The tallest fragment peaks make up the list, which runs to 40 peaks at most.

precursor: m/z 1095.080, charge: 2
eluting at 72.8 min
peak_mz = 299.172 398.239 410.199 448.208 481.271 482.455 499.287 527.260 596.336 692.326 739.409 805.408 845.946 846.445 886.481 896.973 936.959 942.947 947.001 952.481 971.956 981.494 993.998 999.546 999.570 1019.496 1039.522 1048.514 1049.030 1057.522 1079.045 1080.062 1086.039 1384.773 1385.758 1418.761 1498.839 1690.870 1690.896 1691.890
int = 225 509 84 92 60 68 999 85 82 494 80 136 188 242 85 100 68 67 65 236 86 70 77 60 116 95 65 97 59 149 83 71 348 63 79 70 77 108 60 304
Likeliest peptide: [Carbamidomethyl]-IQVTPPGFQLVFLPFADDK (confidence 0.40)
Fragment annotation:
b4	499.287
b3	398.239
y6	692.326
y15++ isotope	846.445
y8	952.481
b2	299.172
y15++	845.946
y7	805.408
y4	448.208
internal-PPGFQ	527.260
b5	596.336
b12	1384.773
y15	1690.896
b4-H2O	481.271

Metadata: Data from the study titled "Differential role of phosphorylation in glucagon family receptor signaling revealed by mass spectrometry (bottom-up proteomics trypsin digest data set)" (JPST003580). The sample is from Homo sapiens. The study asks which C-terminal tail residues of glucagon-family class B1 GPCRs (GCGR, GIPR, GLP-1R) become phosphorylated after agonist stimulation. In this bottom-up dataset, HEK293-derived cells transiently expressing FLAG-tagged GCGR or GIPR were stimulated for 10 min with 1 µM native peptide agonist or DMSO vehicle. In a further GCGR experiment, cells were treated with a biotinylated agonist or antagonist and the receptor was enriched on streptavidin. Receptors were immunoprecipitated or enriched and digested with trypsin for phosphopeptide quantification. Sample details: strain: FreeStyle 293-F; material: cells; treatment: vehicle (DMSO); time: 10 min. The peptides result from digestion with trypsin.